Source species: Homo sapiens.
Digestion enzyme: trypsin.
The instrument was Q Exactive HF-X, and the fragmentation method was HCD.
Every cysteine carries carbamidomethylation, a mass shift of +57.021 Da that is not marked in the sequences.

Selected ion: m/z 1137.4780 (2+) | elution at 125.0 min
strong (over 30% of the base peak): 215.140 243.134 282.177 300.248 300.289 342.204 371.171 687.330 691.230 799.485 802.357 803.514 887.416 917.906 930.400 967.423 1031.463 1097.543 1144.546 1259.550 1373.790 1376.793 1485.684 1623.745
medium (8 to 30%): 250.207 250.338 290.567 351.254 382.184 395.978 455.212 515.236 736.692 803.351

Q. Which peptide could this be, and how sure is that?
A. ELVLS(+79.97)S(+79.97)PEDLTQDFEEMK(+4.03)
Est. probability: 0.99

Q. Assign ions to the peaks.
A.
ion	m/z
a2	215.14
b2	243.13
y2	282.18
b3	342.20
int(PEDL)	455.21
y5	687.33
y6	802.36
y15-H3PO4^2	917.91
y7	930.40
y16-H3PO4^2	967.42
y8	1031.46
y9	1144.55
y12	1485.68

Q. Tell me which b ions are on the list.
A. b2 and b3.

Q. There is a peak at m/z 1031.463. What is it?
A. The peak at m/z 1031.463 is assigned to y8, which represents the last 8 residues (TQDFEEMK), charge 1+.

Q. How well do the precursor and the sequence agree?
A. Theory gives m/z 1137.4773; the error is then +0.6 ppm.